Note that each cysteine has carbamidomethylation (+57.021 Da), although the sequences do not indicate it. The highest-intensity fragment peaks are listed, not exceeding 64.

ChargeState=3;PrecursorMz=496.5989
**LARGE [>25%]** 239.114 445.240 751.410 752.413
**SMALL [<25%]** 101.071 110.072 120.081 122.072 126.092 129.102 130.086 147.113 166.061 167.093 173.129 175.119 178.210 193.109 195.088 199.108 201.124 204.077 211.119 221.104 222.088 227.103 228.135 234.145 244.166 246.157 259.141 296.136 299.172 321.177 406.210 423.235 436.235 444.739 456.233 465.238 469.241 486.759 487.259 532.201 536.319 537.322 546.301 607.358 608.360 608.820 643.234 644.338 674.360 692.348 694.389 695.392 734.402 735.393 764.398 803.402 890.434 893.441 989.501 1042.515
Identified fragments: nothing assigned
Sequence: no reliable match
Measured neutral mass: 1486.775 Da

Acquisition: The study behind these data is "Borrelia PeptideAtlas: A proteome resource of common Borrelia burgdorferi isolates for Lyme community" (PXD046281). Derived from Borreliella burgdorferi. Sample details: run type: fraction series; strain: B31-5A4; extract: total proteome, high pH reversed-phase fractionation; fraction: fraction 9.